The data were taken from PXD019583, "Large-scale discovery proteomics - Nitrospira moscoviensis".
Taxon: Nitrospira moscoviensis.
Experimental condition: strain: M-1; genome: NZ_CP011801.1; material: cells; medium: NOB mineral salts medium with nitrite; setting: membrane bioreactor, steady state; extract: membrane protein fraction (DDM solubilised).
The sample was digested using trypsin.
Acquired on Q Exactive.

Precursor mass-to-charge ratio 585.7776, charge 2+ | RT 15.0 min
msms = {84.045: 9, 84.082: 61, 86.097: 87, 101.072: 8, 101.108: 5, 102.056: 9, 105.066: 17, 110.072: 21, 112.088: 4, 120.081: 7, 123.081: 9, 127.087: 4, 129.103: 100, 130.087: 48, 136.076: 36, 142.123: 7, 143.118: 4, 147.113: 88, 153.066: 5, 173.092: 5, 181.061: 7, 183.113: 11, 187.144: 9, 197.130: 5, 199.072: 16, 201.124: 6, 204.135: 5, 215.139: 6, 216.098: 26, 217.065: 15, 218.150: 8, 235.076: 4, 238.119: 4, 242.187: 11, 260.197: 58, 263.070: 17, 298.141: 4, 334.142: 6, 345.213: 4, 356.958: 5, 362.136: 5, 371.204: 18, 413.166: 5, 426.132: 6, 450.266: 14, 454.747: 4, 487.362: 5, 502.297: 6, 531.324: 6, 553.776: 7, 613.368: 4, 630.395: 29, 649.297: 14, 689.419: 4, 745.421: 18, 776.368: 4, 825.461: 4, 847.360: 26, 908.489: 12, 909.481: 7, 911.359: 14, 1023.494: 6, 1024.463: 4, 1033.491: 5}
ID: M[Oxidation]DYDVRDIK, 99%
Mods: oxidation on M1 | Chemical formula: C49H79N13O18S | Calculated mass: 1169.5387 Da | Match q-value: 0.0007 | Source protein: Adenosylhomocysteinase (ahcY, A0A0K2G8F8) | Protein positions: 1-9 | Protein's organism: Nitrospira moscoviensis
Explained peaks: 129.103: y1-H2O; 147.113: y1; 86.097: imm(L/I); 84.082: imm(K-NH3); 260.197: y2; 130.087: y1-NH3; 136.076: imm(Y); 630.395: y5; 847.360: b7-CH4SO; 745.421: y6; 371.204: int. DVR; 263.070: b2; 199.072: b2-CH4SO; 911.359: b7; 908.489: y7; 242.187: y2-H2O; 553.776: parent-CH4SO^2; 426.132: b3; 531.324: y4; 101.108: imm(K); 362.136: b3-CH4SO; 613.368: y5-NH3; 235.076: a2; 454.747: y7^2; 112.088: imm(R-NH3)